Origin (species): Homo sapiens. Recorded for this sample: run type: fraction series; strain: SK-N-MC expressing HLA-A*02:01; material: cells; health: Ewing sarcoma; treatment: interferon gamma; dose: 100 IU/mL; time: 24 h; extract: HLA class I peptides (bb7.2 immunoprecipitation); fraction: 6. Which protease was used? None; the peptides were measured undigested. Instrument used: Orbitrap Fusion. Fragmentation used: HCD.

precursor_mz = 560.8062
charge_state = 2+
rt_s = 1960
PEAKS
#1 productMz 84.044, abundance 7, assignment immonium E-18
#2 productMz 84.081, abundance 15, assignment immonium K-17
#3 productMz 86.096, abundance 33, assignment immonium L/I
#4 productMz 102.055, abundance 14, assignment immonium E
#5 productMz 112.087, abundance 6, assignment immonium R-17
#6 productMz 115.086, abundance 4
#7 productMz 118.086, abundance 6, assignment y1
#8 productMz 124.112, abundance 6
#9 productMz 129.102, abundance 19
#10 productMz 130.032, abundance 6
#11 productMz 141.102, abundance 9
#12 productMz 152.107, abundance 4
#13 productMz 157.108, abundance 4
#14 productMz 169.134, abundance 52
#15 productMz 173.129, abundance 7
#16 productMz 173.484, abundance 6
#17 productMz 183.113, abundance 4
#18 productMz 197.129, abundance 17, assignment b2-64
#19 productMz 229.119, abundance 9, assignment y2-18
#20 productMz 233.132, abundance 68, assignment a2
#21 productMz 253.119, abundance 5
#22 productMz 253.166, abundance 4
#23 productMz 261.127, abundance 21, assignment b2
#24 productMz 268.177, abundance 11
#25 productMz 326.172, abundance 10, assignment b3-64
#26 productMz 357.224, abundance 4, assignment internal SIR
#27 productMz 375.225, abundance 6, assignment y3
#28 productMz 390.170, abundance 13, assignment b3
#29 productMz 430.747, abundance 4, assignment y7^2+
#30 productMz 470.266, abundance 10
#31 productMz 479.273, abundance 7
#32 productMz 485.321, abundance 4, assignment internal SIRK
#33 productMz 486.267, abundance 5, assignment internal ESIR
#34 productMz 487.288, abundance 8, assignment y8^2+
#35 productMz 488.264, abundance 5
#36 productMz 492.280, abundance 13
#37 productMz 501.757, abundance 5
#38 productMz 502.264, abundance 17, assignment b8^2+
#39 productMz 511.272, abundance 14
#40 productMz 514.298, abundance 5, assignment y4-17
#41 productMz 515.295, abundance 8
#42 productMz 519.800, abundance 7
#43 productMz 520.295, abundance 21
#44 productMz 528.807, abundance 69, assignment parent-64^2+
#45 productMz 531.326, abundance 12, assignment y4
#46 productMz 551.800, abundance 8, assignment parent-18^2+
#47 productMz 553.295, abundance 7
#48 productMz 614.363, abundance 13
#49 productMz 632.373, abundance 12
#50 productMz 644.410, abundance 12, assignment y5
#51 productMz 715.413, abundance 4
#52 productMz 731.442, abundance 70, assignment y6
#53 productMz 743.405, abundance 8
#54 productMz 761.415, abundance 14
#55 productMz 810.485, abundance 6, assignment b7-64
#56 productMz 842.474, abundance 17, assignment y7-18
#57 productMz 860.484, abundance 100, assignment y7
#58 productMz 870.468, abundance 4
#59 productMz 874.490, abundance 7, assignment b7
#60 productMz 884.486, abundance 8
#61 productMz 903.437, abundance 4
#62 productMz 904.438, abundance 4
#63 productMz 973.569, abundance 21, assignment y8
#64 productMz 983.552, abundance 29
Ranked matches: {"M(+15.99)LESIRKEV": "very strong, 99%"}
Elemental formula: C47H85N13O16S
Mass error: +1.8 ppm
Bonds covered: 8 of 8
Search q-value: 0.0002
Precursor neutral mass: 1119.598 Da
Order taken from the database: none